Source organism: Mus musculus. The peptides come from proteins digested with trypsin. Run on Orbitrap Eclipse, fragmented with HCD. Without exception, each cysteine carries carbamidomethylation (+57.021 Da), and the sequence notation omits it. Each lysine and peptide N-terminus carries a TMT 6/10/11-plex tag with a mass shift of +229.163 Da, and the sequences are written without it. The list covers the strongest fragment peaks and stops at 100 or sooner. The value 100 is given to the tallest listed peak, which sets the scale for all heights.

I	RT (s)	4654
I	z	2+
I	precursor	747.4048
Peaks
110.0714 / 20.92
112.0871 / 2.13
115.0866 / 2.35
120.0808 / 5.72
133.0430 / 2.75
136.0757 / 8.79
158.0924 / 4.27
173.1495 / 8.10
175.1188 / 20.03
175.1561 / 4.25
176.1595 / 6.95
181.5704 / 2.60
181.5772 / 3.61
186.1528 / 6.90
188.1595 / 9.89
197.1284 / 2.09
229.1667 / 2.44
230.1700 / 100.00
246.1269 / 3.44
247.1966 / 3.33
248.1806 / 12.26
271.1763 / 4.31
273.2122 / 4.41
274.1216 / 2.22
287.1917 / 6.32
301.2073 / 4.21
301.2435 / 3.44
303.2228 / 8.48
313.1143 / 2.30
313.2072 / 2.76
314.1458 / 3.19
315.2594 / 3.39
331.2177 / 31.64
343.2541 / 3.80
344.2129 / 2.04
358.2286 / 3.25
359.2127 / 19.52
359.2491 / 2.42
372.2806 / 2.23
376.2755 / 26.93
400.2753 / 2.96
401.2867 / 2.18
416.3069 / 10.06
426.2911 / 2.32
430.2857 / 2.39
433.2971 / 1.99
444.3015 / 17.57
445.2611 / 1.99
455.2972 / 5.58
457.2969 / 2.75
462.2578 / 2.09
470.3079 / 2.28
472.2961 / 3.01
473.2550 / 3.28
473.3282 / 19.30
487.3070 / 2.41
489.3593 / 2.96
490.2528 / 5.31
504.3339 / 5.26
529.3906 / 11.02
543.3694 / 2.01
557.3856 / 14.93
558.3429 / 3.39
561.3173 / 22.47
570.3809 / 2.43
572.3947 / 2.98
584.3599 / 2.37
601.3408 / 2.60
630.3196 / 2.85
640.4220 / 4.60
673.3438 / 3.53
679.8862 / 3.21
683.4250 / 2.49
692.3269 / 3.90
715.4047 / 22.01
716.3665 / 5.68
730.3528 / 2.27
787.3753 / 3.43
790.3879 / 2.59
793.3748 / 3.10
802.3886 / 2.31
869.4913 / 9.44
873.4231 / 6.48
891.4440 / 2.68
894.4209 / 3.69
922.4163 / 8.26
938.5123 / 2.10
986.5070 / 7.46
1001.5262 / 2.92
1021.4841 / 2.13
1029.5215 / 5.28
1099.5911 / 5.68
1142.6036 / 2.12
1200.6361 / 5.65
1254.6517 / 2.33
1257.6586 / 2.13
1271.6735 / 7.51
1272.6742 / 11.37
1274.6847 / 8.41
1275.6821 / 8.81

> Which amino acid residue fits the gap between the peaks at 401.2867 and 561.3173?
The two peaks differ by 160.0306; this matches cysteine (C) with carbamidomethylation, residue mass 160.0306.

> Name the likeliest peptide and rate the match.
{"TIIM[+15.9949]NDCIIR": "99%"}

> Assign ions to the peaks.
112.0871 is immonium R-NH3; 133.0430 is immonium C(cam); 158.0924 is y1-NH3; 175.1188 is y1; 230.1700 is intact tag; 271.1763 is y2-NH3; 303.2228 is a1; 331.2177 is b1; 401.2867 is y3; 416.3069 is a2; 426.2911 is b2-H2O; 444.3015 is b2; 529.3906 is a3; 557.3856 is b3; 561.3173 is y4; 640.4220 is b4-CH4SO; 715.4047 is p-CH4SO(2+); 790.3879 is y6; 869.4913 is b6-CH4SO; 873.4231 is y7-CH4SO; 986.5070 is y8-CH4SO; 1029.5215 is b7-CH4SO; 1099.5911 is y9-CH4SO; 1142.6036 is b8-CH4SO